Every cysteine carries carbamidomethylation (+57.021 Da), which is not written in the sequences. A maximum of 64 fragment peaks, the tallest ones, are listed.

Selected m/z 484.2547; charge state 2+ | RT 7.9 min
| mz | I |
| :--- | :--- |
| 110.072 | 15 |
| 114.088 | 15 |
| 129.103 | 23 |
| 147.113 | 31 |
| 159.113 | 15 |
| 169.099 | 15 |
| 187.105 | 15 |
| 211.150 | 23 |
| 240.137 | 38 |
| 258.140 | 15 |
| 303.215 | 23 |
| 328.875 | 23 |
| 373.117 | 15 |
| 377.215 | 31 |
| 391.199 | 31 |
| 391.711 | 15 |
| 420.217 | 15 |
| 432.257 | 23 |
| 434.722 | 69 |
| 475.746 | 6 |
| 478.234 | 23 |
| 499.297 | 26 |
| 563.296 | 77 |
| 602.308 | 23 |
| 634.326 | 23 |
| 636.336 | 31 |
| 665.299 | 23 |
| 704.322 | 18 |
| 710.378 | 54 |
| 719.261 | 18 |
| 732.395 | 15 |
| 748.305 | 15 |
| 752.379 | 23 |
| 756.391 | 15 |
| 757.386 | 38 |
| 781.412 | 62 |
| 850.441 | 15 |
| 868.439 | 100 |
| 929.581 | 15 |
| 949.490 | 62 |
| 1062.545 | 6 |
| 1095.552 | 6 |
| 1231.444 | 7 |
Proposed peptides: {"VSAFMEKR": 0.99}
Modified residues: none; Formula: C42H70N12O12S; Calculated monoisotopic mass: 966.4957 Da; Error: -0.9 ppm; Intensity explained: 50%; Backbone bonds with an ion: 6 of 7; Precursor neutral mass: 966.495 Da
Explained peaks:
mz,ion
159.113,a2+
169.099,b2-H2O+
187.105,b2+
240.137,b3-H2O+
258.140,b3+
303.215,y2+
391.199,y6++
432.257,y3+
434.722,y7++
475.746,precursor-NH3++
563.296,y4+
665.299,b6+
710.378,y5+
781.412,y6+
850.441,y7-H2O+
868.439,y7+

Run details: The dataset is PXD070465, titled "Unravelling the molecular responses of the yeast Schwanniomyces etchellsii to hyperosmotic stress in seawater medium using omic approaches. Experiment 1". The sample: organism: Schwanniomyces etchellsii; strain: CECT 11406; material: yeast cells. The digest was prepared with trypsin. Instrument: TripleTOF 6600+.